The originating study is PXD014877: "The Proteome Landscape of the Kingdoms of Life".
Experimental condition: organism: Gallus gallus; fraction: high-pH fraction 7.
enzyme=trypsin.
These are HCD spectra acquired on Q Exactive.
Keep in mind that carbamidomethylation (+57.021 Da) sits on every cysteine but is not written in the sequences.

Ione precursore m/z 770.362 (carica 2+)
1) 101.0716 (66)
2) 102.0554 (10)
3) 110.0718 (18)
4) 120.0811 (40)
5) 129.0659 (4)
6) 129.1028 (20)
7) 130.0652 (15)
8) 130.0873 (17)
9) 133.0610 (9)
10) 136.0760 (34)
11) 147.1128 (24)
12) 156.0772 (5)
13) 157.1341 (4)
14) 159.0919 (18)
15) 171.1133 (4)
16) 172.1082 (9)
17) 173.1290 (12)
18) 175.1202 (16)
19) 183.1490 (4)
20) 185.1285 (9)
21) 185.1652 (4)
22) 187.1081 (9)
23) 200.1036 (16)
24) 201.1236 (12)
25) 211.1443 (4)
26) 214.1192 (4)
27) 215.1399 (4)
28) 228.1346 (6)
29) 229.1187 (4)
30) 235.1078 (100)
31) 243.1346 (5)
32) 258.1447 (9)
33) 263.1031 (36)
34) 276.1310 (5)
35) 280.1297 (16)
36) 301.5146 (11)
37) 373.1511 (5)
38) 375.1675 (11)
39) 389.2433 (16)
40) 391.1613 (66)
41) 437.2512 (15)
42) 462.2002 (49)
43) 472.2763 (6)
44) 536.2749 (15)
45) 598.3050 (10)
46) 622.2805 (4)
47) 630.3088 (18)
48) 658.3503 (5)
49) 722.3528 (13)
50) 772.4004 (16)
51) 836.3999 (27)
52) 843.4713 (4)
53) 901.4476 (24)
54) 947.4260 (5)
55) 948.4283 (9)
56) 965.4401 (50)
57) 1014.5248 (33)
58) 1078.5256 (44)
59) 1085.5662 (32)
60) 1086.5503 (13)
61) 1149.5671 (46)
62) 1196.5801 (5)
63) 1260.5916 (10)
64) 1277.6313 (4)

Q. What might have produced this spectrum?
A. DFQALENWM[+15.9949]LEK [firm, 99%]

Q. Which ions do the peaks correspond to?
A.
147.1128: y1 +K
389.2433: y3 +LE
536.2749: y4 +M[+15.9949]
722.3528: y5 +W
836.3999: y6 +N
965.4401: y7 +E
1078.5256: y8 +L
1149.5671: y9 +A
1277.6313: y10 +Q
263.1031: b2 +DF
391.1613: b3 +Q
462.2002: b4 +A
129.1028: y1-H2O
130.0873: y1-NH3
258.1447: y2-H2O
472.2763: y4-CH4SO
772.4004: y6-CH4SO
901.4476: y7-CH4SO
947.4260: y7-H2O
1014.5248: y8-CH4SO
1085.5662: y9-CH4SO
1260.5916: y10-NH3
630.3088: y10-H2O++
373.1511: b3-H2O
235.1078: a2
157.1341: int. AL-CO
172.1082: int. QA-CO
185.1285: int. AL
200.1036: int. QA
215.1399: int. LE-CO
243.1346: int. LE
101.0716: imm Q
102.0554: imm E
120.0811: imm F
159.0919: imm W

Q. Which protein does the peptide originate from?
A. Thioredoxin domain-containing protein 5 (RCJMB04_24o2, Q5ZIM7, Gallus gallus), residues 138 to 149 (other genes whose proteins hold it: 1).